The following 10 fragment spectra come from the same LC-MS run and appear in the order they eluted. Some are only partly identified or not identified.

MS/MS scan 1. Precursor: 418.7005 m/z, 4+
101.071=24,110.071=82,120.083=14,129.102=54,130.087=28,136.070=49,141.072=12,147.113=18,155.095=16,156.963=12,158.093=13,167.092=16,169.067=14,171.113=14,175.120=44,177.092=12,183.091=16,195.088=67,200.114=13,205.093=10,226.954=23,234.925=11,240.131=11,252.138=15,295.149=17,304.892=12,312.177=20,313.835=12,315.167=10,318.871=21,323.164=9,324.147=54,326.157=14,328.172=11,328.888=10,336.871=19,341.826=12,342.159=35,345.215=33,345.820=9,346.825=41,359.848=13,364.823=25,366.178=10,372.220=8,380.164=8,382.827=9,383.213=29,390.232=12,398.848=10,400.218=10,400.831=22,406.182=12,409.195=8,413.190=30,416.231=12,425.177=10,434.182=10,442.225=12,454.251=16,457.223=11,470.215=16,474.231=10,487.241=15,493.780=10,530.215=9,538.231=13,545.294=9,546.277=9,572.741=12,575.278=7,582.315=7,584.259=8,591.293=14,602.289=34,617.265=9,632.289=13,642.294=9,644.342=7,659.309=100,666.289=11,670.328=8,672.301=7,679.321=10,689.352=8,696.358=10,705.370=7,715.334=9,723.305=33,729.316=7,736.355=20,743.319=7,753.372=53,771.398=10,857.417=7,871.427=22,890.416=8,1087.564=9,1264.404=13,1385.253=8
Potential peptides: no reliable match

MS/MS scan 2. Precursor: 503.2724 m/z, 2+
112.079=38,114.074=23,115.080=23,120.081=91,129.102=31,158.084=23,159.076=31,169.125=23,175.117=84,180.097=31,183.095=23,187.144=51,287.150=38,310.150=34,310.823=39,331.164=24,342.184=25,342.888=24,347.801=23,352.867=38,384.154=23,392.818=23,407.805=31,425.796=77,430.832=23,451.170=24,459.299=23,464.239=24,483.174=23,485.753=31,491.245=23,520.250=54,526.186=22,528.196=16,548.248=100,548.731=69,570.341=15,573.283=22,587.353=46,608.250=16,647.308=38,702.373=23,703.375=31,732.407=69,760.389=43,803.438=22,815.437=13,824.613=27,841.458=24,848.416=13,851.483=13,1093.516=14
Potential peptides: {"FRDEVIAR": 0.90}
Modified residues: none
Residues the ladder does not order: F1-R2
Annotated peaks:
* 548.25 = b4
* 120.08 = imm(F)
* 175.12 = y1
* 520.25 = a4
* 587.35 = y5
* 760.39 = b6
* 647.31 = b5
* 287.15 = b2-NH3
* 841.46 = y7-NH3
* 702.37 = y6

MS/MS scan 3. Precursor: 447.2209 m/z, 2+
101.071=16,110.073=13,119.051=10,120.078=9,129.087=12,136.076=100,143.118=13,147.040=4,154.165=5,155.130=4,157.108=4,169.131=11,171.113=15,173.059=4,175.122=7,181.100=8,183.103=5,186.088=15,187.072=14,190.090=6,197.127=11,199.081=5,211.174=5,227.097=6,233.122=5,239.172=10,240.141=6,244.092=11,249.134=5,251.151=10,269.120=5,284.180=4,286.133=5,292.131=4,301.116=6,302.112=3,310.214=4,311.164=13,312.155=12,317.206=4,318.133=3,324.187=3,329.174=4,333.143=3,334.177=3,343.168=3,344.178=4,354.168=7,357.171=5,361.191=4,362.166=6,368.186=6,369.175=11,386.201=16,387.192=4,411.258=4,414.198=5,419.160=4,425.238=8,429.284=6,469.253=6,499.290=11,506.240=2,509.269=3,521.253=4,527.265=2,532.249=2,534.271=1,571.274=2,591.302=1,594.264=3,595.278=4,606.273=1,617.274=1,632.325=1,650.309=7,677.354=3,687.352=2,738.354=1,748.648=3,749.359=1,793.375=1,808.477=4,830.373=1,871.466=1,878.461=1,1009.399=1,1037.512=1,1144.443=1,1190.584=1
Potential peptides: {"LGADGIYQG": 0.35}
Annotated peaks:
* 136.08 = imm(Y)
* 386.20 = a5
* 101.07 = imm(Q)
* 186.09 = y2-H2O
* 171.11 = b2
* 187.07 = y2-NH3
* 143.12 = a2
* 244.09 = GAD internal
* 301.12 = GADG internal
* 357.17 = b4
* 414.20 = b5
* 334.18 = GIY internal
* 509.27 = b6-H2O

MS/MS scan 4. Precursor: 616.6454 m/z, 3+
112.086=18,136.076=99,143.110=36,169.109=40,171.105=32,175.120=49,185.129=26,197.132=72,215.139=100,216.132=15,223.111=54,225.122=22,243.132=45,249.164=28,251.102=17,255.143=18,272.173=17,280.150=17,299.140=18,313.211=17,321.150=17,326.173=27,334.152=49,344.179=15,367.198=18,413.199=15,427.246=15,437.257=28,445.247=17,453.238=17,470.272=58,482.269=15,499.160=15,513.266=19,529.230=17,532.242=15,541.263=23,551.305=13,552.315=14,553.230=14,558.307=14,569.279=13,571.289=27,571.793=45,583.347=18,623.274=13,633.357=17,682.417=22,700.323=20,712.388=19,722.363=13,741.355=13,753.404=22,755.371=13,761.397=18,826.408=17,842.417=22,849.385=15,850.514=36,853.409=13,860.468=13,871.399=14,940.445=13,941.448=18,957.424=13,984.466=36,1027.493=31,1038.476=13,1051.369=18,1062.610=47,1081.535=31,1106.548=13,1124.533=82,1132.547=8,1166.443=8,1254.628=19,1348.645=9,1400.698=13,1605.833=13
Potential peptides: {"ELTSYLPSNNRAETPR": 0.75}
Annotated peaks:
* 215.14 = a2
* 136.08 = imm(Y)
* 1124.53 = y10-NH3
* 175.12 = y1
* 243.13 = b2
* 1027.49 = y9-NH3
* 326.17 = b3-H2O
* 571.29 = y10++
* 225.12 = b2-H2O
* 712.39 = y6-NH3
* 112.09 = imm(R-NH3)
* 255.14 = y2-NH3
* 272.17 = y2
* 826.41 = y7-NH3
* 344.18 = b3
* 413.20 = b4-H2O
* 569.28 = PSNNR internal
* 940.45 = y8-NH3
* 1400.70 = y12-NH3

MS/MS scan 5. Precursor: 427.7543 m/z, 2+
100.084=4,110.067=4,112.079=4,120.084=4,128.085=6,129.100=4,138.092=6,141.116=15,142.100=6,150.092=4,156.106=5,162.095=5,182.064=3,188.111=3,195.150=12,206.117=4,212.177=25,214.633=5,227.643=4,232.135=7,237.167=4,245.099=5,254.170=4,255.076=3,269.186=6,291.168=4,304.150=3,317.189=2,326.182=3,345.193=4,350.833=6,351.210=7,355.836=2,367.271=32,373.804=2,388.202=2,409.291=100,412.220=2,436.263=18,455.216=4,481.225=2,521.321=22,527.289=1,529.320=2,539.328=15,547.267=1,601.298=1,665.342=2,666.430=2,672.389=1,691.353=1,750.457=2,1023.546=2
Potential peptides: {"KMVAHLR": 0.30}
Annotated peaks: no ion series assigned

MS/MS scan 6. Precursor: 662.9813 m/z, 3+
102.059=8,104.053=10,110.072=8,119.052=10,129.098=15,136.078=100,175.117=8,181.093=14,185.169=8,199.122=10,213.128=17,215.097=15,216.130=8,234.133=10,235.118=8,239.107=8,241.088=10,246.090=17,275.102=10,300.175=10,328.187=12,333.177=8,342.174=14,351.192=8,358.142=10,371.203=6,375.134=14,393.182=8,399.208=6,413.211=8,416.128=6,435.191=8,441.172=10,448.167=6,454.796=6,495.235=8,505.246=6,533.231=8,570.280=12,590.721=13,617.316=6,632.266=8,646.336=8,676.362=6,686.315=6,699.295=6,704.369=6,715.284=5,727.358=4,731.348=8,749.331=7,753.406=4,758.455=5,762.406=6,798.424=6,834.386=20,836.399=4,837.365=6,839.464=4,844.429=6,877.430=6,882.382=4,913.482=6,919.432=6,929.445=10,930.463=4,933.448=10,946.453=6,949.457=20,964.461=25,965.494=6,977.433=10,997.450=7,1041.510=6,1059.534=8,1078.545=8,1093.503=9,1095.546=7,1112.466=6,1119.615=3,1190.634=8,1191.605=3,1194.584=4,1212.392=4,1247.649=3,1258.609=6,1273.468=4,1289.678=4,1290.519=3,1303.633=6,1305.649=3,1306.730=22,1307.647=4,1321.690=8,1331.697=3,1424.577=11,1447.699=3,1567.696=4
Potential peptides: {"YQEMNMLLSDRVGSESK": 0.80}
Annotated peaks:
* 136.08 = imm(Y)
* 964.46 = y9
* 375.13 = EMN internal
* 275.10 = b2-NH3
* 104.05 = imm(M)
* 393.18 = a3
* 216.13 = y2-H2O
* 1190.63 = y11
* 1059.53 = y10-H2O
* 1321.69 = y12
* 371.20 = DRV internal
* 946.45 = y9-H2O
* 762.41 = y7
* 877.43 = y8

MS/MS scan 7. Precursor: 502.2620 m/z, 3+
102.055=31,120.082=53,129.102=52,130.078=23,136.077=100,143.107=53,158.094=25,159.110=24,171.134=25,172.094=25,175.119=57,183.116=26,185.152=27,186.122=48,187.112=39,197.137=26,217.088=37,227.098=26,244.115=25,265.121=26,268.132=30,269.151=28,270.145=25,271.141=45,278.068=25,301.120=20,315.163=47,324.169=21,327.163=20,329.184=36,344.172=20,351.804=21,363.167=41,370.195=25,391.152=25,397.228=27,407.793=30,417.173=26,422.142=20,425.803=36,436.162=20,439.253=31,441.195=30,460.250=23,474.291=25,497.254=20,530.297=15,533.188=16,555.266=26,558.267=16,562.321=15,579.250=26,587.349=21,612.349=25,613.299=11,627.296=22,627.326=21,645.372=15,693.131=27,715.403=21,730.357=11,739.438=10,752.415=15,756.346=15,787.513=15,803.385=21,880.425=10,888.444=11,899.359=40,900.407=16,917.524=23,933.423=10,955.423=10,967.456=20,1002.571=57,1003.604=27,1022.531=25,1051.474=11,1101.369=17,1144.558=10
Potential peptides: no confident match

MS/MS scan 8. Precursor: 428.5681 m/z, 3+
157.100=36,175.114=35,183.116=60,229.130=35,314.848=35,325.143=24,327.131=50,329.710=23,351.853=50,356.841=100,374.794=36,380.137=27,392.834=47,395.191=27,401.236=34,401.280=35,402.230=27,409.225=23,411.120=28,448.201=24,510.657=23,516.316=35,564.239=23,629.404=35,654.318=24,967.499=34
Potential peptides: unknown

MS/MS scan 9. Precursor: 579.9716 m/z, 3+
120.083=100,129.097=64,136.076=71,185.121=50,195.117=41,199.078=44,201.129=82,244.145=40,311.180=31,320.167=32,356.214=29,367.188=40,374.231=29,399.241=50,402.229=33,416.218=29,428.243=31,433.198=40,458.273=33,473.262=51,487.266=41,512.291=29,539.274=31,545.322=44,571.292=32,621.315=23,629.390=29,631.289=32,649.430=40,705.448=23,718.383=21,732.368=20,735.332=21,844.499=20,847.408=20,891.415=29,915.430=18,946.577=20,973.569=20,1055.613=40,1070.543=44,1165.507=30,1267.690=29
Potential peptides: unknown

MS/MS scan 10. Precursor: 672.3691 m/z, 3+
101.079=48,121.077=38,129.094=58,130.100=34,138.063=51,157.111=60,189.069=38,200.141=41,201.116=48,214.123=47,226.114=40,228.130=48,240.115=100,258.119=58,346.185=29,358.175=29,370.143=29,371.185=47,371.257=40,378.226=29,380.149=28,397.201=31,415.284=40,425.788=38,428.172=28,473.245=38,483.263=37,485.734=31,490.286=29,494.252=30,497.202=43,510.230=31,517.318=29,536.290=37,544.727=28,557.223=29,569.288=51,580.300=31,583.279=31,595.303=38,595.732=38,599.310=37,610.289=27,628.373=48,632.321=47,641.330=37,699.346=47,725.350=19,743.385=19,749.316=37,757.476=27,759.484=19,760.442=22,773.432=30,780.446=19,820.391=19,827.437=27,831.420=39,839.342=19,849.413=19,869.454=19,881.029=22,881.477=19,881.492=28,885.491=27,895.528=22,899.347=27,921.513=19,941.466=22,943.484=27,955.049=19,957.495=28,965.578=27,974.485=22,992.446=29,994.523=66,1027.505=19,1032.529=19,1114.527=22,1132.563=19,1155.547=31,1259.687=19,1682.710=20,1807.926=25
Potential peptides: not identified

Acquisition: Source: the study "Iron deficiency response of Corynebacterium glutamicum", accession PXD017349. The biological material was derived from Corynebacterium glutamicum ATCC 13032. The study examines how the soil bacterium Corynebacterium glutamicum adjusts its proteome to iron limitation during growth in glucose minimal medium. Wild-type cells were grown with regular (36 µM) or low (1 µM) iron in biological triplicates, with technical replicates, and harvested in late exponential phase. They were analysed by shotgun nanoLC-MS/MS and SWATH-MS quantification. The sample: strain: ATCC 13032; genotype: wild type; material: cells; medium: glucose minimal medium; time: late exponential phase; treatment: regular iron; dose: 36 µM iron. Enzyme: trypsin. Recorded on TripleTOF 6600.